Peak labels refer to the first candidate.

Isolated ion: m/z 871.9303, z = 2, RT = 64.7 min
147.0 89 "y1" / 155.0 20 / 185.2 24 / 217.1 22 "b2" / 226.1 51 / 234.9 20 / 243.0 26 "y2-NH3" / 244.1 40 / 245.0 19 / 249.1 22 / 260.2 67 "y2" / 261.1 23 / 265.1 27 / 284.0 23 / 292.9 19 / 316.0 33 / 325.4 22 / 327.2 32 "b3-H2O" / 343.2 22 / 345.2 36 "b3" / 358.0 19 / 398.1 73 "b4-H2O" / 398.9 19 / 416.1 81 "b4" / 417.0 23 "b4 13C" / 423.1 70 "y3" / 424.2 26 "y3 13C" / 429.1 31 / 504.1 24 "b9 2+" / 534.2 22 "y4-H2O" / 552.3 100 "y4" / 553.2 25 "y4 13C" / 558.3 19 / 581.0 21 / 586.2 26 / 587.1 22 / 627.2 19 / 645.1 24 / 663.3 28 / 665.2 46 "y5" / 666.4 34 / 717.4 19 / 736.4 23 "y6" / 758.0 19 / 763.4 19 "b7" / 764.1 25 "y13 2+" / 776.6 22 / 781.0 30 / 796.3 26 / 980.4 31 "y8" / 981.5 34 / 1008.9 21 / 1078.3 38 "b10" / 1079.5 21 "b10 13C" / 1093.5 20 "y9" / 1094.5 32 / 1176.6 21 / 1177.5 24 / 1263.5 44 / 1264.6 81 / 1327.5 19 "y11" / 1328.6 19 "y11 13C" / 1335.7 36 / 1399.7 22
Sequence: TDKASM(+15.99)LDEAIEYLK
Confidence: very strong, 99%
Competing matches: -
Mods: oxidation on M6
Explained intensity: 48%
Bonds covered: 11 of 14
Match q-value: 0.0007
Residues whose order the peaks leave open: T1-D2, S5-M6, D8-E9

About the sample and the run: The sample was obtained from Arabidopsis thaliana. The sample: material: inflorescence. Proteolytic enzyme: trypsin. Run on Orbitrap Fusion, fragmented with HCD. The fragment scans are low resolution (about ±0.5 m/z).